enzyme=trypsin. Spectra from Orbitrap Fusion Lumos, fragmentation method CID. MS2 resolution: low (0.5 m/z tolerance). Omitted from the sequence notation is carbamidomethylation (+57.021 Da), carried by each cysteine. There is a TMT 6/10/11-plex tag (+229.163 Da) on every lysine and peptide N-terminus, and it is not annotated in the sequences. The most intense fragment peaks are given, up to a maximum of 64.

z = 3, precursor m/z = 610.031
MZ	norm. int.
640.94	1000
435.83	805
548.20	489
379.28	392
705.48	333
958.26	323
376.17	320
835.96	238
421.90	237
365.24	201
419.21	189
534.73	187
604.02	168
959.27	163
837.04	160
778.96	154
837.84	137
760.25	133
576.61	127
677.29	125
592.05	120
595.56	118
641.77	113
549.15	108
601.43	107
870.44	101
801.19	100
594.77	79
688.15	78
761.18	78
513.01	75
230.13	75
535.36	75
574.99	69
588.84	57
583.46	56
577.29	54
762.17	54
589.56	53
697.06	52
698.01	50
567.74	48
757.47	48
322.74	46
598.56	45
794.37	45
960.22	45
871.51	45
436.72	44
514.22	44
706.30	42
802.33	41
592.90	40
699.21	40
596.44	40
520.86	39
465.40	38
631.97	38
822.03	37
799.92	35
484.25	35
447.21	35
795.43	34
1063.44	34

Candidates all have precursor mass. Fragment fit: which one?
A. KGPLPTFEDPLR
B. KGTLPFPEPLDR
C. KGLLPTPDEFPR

Answer: C (KGLLPTPDEFPR).

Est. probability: 0.99
Assigned peaks:
b3^2+	379.28
y3	419.21
b4^2+	435.83
b6^2+	534.73
y4	548.20
y4 isotope	549.15
b7^2+	583.46
prec-H2O^3+	604.02
b8^2+	640.94
b9^2+	705.48
b3	757.47
y6	760.25
y6 isotope	761.18
b10^2+	778.96
b4	870.44
b4 isotope	871.51
y8	958.26
y8 isotope	959.27